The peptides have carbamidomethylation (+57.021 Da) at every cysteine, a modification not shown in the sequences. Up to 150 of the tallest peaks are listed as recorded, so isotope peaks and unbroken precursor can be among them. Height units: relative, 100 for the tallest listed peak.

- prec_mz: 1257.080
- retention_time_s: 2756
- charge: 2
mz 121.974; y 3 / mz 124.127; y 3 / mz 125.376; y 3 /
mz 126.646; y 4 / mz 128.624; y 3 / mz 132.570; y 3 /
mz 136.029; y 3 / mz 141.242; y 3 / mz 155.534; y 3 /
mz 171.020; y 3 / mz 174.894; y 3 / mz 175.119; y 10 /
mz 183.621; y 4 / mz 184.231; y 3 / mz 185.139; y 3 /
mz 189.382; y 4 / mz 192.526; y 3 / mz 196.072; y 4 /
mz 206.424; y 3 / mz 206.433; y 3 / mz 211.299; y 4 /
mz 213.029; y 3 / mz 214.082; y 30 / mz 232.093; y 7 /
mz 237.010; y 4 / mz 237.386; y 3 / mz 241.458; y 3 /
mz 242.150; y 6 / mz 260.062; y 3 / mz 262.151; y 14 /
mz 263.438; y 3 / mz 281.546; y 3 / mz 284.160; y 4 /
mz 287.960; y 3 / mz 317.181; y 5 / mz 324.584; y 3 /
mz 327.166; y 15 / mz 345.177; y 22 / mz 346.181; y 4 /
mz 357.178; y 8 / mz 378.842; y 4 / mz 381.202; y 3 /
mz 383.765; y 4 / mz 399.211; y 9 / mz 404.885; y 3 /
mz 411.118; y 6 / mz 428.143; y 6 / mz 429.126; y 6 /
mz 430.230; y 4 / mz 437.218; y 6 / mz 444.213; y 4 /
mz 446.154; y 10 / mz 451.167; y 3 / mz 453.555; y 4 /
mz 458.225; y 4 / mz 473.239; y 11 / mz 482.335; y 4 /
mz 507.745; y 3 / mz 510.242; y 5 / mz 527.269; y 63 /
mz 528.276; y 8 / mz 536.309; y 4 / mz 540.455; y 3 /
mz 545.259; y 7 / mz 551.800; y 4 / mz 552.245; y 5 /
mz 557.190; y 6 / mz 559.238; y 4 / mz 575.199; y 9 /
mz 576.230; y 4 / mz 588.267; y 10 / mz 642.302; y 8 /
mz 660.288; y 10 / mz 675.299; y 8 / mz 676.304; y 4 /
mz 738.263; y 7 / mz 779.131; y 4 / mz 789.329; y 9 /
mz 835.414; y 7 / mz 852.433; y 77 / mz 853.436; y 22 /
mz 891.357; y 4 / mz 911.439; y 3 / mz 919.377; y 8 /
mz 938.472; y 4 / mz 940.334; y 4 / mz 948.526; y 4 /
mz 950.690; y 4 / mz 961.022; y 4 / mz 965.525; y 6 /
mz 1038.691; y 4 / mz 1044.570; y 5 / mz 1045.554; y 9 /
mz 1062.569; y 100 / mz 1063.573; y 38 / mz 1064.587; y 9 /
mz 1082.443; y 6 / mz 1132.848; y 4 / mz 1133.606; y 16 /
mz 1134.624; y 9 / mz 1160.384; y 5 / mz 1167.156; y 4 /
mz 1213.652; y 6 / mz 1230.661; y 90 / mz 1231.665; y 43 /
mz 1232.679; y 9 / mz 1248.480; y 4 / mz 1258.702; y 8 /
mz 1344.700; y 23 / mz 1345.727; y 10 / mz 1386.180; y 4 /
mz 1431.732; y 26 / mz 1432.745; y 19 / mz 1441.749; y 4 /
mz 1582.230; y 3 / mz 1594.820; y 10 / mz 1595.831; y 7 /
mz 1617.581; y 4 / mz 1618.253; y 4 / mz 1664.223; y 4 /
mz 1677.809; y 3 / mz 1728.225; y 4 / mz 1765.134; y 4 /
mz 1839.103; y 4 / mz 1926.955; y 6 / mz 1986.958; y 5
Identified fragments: 175.119 is y1, 214.082 is b2-18, 232.093 is b2, 242.150 is int(LQ), 262.151 is y2, 317.181 is a3, 327.166 is b3-18, 345.177 is b3, 346.181 is b3 iso1, 357.178 is int(LQD), 381.202 is y3-18, 399.211 is y3, 444.213 is int(LQDS), 446.154 is int(QDSD), 458.225 is int(TLQD), 473.239 is b4, 510.242 is y4-17, 527.269 is y4, 528.276 is y4 iso1, 536.309 is int(PLPLD), 588.267 is b5, 642.302 is y5, 675.299 is b6, 676.304 is b6 iso1, 835.414 is y7-17, 852.433 is y7, 853.436 is y7 iso1, 911.439 is y16-17^2+, 919.377 is b8, 965.525 is y8, 1044.570 is y9-18, 1045.554 is y9-17, 1062.569 is y9, 1063.573 is y9 iso1, 1082.443 is b9, 1133.606 is y10, 1213.652 is y11-17, 1230.661 is y11, 1231.665 is y11 iso1, 1232.679 is y11 iso2, 1344.700 is y12, 1431.732 is y13, 1432.745 is y13 iso1, 1594.820 is y14, 1595.831 is y14 iso1
Proposed peptide: (+43.01)-STLQDSDEYSNPAPLPLDQHSR, 0.99
Mods: carbamylation on the N-terminus | Elemental formula: C105H161N31O41 | Theoretical neutral mass: 2512.1466 Da | Protein: Leupaxin (LPXN, O60711) | Location: 14-35 | Observed mass: 2512.145 Da | Stretches of unproven order: S1-T2, D7-E8, P16-L17

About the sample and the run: The sample is from Homo sapiens. Recorded for this sample: clinical group: histologically normal; time: adult; material: monocytes; extract: basic reversed-phase peptide fractionation; method: basic reversed-phase fractionation, LTQ Orbitrap Elite; fraction: 20. The peptides result from digestion with trypsin. The data were collected using HCD fragmentation.